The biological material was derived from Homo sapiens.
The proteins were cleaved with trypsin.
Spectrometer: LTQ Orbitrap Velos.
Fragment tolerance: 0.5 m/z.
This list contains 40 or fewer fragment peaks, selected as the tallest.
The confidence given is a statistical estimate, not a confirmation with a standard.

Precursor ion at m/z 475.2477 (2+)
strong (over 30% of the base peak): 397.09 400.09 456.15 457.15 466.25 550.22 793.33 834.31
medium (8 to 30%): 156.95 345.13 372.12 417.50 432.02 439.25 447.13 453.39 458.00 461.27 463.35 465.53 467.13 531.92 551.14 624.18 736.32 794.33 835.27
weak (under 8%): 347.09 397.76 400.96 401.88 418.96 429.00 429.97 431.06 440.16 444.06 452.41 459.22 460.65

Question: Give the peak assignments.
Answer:
463.35	y4
550.22	y5 +S
736.32	y6 +W
793.33	y7 +G
397.09	y7²⁺
447.13	y8²⁺ +V
156.95	b2 +GV
400.09	b4 +GW
624.18	b6 +SH
834.31	b8 +PL
372.12	a4
466.25	precursor-H2O²⁺
400.96	b4 isotope
551.14	y5 isotope
794.33	y7 isotope
835.27	b8 isotope

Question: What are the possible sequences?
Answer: GVGWSHPLP (0.99)